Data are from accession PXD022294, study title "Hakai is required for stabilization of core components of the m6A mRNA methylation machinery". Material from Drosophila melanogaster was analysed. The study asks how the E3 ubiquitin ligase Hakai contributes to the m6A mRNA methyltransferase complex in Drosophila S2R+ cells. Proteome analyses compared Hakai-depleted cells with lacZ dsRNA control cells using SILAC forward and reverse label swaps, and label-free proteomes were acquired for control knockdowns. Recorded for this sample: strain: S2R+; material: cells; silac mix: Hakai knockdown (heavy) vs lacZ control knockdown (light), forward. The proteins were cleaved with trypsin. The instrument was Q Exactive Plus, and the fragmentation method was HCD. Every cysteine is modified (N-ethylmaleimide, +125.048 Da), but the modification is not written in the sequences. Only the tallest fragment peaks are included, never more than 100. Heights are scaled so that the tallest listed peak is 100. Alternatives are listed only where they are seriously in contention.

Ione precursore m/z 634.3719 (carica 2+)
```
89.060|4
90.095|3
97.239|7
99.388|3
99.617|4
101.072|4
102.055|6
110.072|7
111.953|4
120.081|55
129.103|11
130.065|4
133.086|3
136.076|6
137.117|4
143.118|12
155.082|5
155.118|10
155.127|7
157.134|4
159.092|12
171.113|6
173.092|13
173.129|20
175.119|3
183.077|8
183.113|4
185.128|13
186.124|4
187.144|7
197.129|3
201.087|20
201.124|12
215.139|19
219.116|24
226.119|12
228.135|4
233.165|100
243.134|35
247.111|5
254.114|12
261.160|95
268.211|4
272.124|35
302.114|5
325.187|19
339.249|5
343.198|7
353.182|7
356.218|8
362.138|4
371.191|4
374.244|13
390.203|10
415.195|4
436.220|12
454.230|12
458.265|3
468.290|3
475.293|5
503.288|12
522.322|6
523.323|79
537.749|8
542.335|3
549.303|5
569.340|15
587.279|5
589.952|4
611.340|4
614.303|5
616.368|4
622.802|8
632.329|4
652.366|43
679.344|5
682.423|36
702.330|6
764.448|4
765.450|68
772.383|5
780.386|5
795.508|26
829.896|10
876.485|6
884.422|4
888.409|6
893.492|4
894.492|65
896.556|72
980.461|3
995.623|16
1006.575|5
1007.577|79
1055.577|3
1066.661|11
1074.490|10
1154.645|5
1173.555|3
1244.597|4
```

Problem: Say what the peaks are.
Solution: immonium Q (101.07), immonium E (102.06), immonium F (120.08), y1 (185.13), int. LE-28 (215.14), int. PQ (226.12), a2 (233.17), int. LE (243.13), b2 (261.16), int. LEL (356.22), b3 (374.24), int. FLE (390.20), a4 (475.29), b4 (503.29), y4 (523.32), b5 (616.37), y5 (652.37), y6 (765.45), y7-18 (876.49), y7 (894.49), y8 (1007.58), y9 (1154.65)

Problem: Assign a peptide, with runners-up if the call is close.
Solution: LFLELEPQLR[Label:13C(6)15N(4)]
Assignment confidence: very high
Alternatives: n/a

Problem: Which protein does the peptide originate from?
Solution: COP9 signalosome complex subunit 1b (CSN1b, Q9VVU5), residues 347 to 356.

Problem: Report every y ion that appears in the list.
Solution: y1, y4, y5, y6, y7, y8 and y9.

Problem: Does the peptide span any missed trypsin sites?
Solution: No.